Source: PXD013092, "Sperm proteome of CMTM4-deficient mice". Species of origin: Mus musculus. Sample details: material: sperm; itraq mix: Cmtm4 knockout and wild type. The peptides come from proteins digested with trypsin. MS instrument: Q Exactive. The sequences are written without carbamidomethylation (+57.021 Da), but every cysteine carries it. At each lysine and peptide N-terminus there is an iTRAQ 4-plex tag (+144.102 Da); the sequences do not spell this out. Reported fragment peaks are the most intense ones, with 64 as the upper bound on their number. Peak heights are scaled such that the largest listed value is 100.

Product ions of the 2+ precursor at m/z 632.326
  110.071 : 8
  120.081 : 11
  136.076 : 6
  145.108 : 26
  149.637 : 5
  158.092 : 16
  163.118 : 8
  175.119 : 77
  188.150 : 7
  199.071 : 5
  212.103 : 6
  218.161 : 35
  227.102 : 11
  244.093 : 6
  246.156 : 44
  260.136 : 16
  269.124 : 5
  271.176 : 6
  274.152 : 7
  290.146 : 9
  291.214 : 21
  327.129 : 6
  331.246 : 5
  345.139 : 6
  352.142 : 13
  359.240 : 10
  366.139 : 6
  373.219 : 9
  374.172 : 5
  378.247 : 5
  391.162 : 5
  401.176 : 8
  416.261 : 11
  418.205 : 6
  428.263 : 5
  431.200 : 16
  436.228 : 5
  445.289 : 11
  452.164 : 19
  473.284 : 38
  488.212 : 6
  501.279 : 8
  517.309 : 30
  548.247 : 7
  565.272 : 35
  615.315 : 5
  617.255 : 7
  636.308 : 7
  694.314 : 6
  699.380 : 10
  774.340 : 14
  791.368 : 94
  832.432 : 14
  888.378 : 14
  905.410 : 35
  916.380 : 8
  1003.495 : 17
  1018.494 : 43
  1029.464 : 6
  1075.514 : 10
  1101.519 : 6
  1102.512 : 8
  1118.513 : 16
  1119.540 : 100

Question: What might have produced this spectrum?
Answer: {"TLNPEFNER": "confident, 99%"}

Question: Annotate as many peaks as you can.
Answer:
791.368 → y6
175.119 → y1
246.156 → b1
1018.494 → y8
473.284 → b3
218.161 → a1
565.272 → y4
905.410 → y7
145.108 → intact tag
158.092 → y1-NH3
888.378 → y7-NH3
774.340 → y6-NH3
445.289 → a3
227.102 → internal PE
120.081 → imm F
359.240 → b2
699.380 → b5
401.176 → y3-NH3
617.255 → internal PEFNE
548.247 → y4-NH3
488.212 → internal NPEF
244.093 → internal NE
694.314 → y5
418.205 → y3
212.103 → internal NP
374.172 → internal PEF
391.162 → internal EFN
331.246 → a2

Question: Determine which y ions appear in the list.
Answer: y1, y3, y4, y5, y6, y7 and y8.

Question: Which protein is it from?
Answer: Extended synaptotagmin-1 (Esyt1, Q3U7R1), residues 1020 to 1028.

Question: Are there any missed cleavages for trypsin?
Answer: None present.